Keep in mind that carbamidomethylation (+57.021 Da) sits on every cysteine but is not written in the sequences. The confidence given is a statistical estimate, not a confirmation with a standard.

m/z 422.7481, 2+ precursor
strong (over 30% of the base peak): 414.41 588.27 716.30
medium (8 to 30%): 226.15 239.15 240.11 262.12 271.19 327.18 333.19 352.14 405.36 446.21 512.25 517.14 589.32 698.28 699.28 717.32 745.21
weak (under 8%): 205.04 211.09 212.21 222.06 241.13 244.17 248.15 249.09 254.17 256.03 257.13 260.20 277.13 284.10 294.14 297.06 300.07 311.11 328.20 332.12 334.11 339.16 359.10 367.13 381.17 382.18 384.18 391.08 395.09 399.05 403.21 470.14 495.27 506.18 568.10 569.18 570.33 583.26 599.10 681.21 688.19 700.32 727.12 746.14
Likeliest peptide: KQAAIADK (firm)
Mods: none
Elemental formula: C36H65N11O12
Error: +0.3 ppm
Bond coverage: 7 of 7
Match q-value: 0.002
Source protein: FMN-dependent NADH:quinone oxidoreductase 1 (azoR1, O35022)
Protein's organism: Bacillus subtilis
Measured neutral mass: 843.482 Da
Residues the ladder does not order: none
Assigned peaks: {"588.27": "y6", "716.30": "y7", "699.28": "y7-NH3", "333.19": "y3", "262.12": "y2", "698.28": "b7", "240.11": "b2-NH3", "239.15": "b2-H2O", "717.32": "y7 13C", "517.14": "y5", "446.21": "y4", "512.25": "b5", "589.32": "y6 13C", "311.11": "b3-NH3", "257.13": "b2", "382.18": "b4-NH3", "583.26": "b6", "381.17": "b4-H2O", "570.33": "y6-H2O", "300.07": "a3", "495.27": "b5-NH3", "700.32": "y7-NH3 13C"}

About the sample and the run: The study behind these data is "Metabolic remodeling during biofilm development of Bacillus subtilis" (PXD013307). The specimen is from Bacillus subtilis subsp. subtilis NCIB 3610 = ATCC 6051 = DSM 10. Sample conditions: strain: NCIB 3610; material: pellicle biofilm cells; time: 32 h. Enzymatic digestion was performed using trypsin. Fragmentation type: HCD. Low-resolution MS/MS; allow 0.5 m/z on fragment masses.